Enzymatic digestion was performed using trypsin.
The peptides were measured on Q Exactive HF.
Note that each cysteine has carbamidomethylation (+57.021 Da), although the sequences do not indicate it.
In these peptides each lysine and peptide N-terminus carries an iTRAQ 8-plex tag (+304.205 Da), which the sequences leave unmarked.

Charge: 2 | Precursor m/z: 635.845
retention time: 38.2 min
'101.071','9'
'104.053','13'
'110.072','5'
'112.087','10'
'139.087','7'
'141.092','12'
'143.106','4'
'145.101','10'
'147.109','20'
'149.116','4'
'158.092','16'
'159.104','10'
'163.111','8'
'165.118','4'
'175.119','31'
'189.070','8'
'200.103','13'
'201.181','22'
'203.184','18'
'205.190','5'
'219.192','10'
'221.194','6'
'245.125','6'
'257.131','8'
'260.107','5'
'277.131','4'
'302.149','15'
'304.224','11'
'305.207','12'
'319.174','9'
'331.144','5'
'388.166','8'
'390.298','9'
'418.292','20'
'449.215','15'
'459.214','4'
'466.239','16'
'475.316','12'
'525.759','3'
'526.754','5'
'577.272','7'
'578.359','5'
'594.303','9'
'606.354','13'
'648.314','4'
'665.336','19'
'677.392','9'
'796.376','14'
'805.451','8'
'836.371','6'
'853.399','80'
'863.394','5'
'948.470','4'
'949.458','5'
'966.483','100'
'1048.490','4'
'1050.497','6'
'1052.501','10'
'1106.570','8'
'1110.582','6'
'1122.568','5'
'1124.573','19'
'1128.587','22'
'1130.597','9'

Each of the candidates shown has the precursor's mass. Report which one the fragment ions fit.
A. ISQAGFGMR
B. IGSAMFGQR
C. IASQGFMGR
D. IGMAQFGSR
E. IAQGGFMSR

D. Number of matched b and y ions: 3 for A, 5 for B, 3 for C, 12 for D and 3 for E.

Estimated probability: 99%
Marked peaks:
101.07	imm(Q)
104.05	imm(M)
112.09	imm(R-NH3)
158.09	y1-NH3
175.12	y1
189.07	int. GM
200.10	int. AQ
245.13	y2-NH3
260.11	int. GMA
302.15	y3-NH3
319.17	y3
331.14	int. MAQ
388.17	int. GMAQ
390.30	a1
418.29	b1
449.22	y4-NH3
466.24	y4
475.32	b2
577.27	y5-NH3
578.36	a3
594.30	y5
606.35	b3
648.31	y6-NH3
665.34	y6
677.39	b4
796.38	y7
805.45	b5
836.37	y8-NH3
853.40	y8